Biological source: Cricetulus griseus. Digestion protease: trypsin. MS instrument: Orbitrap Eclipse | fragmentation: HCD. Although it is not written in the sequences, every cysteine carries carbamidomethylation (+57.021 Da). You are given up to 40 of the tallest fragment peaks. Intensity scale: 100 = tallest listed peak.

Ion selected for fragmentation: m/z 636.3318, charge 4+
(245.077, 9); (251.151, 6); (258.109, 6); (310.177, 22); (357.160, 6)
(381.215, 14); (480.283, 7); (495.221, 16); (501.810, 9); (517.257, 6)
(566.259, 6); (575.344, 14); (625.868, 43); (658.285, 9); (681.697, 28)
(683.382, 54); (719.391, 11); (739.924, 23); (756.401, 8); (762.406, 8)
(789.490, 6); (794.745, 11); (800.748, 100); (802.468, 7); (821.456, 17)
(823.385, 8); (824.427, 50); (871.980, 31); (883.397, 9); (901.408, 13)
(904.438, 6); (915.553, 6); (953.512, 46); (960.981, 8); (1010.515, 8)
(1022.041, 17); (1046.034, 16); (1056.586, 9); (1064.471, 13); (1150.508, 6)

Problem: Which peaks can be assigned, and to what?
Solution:
y2+ +YK 310.177
y3+ +A 381.215
y4+ +V 480.283
y7+ +PVI 789.490
y9++ +GR 501.810
y10++ +F 575.344
y11++ +T 625.868
y12++ +D 683.382
y13++ +L 739.924
y14++ +Y 821.456
y15++ +T 871.980
y16++ +Y 953.512
y17++ +H 1022.041
y17+++ 681.697
y18+++ +L 719.391
y19+++ +E 762.406
y20+++ +D 800.748
y21+++ +A 824.427
b3+ +AAD 258.109
b8+ 901.408
b9+ +Y 1064.471
b8-H2O+ 883.397
int. DE 245.077
int. LH 251.151
int. DELH 495.221

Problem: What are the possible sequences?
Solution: AADELHYTYLDTFGRPVIVAYK
P(correct): 99%

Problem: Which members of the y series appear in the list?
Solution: y2, y3, y4, y7, y9, y10, y11, y12, y13, y14, y15, y16, y17, y18, y19, y20 and y21.

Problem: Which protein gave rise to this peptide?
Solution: Dolichyl-diphosphooligosaccharide--protein glycosyltransferase subunit 1 (Rpn1, G3HID0), residues 394 to 415.

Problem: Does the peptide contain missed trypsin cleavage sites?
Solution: None.

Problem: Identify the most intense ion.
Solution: The identity of the m/z 800.748 peak is y20+++: the last 20 residues (DELHYTYLDTFGRPVIVAYK), charge 3+.